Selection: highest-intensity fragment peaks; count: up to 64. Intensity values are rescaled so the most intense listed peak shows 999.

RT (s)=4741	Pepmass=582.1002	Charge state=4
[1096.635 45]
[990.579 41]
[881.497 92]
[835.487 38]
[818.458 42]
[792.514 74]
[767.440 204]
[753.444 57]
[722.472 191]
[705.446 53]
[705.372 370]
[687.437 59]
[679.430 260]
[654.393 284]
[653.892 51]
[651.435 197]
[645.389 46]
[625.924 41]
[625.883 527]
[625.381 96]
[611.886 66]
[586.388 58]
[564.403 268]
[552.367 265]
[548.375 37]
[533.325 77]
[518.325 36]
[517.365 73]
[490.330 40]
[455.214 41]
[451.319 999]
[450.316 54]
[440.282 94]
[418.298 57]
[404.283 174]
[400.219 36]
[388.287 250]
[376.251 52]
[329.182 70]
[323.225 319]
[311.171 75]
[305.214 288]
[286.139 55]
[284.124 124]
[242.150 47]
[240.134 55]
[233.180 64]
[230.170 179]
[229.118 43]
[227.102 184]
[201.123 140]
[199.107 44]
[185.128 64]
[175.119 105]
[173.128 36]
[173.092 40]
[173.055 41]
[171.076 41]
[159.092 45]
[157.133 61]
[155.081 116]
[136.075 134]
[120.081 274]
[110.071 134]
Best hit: [+304.2071]-VEGDLK[+304.2071]GPEIDIK[+304.2071] 99%
PTMs: a TMTpro tag on the N-terminus, a TMTpro tag on K6 and a TMTpro tag on K13
Formula: C86[13C]21H180N18[15N]6O31
Theoretical neutral mass: 2324.3773 Da
Mass error: -2.4 ppm
Backbone bonds with an ion: 10 of 12
Protein: Neuroblast differentiation-associated protein AHNAK (AHNAK, Q09666)
Protein positions: 4410-4422
Protein's organism: Homo sapiens
Residues the ladder does not order: G3-D4, P8-E9
Interpreted peaks:
m/z 451.319: y1
m/z 564.403: y2
m/z 679.430: y3
m/z 792.514: y4
m/z 404.283: b1
m/z 533.325: b2
m/z 705.372: b4
m/z 818.458: b5
m/z 625.883: b6 2+
m/z 654.393: b7 2+
m/z 767.440: b9 2+
m/z 881.497: b11 2+
m/z 645.389: b7-H2O 2+
m/z 155.081: internal GP
m/z 173.055: internal GD
m/z 199.107: internal PE-CO
m/z 201.123: internal DL-CO
m/z 227.102: internal PE
m/z 229.118: internal DL
m/z 284.124: internal GPE
m/z 286.139: internal GDL
m/z 455.214: internal PEID
m/z 490.330: internal K[+304.2071]G
m/z 305.214: tag ion

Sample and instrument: The sample analysed here came from Homo sapiens. The peptides result from digestion with trypsin. Instrument: Orbitrap Exploris 480 (fragmentation by HCD).